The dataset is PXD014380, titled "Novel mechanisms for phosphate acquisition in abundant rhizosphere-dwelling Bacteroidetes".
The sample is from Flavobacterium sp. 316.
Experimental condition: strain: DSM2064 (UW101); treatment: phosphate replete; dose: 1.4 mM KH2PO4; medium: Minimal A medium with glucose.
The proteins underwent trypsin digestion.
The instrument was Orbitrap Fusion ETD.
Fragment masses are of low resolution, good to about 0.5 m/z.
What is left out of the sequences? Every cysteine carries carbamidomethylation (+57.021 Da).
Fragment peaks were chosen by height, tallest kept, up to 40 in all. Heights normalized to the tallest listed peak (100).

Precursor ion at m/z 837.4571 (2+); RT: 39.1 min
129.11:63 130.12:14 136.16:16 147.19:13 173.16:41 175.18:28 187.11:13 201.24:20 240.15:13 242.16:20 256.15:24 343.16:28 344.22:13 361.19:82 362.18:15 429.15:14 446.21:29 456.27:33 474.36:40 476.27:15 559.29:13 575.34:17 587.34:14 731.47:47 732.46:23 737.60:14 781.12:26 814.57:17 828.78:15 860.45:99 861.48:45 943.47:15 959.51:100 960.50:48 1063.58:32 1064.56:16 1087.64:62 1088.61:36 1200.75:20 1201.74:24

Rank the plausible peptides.
- ISGTELKVDGVVDVSR 99%

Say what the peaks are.
y3: 361.19
y7: 731.47
a2: 173.16
y3-H2O: 343.16
y1: 175.18
y15^2+: 781.12
y7 13C: 732.46
b2: 201.24
y5: 575.34
y3 13C: 362.18
y4: 476.27
b9: 943.47
parent-H2O^2+: 828.78
y14^2+: 737.60
b3-H2O: 240.15

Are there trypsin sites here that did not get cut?
The sequence shows 1: after K7.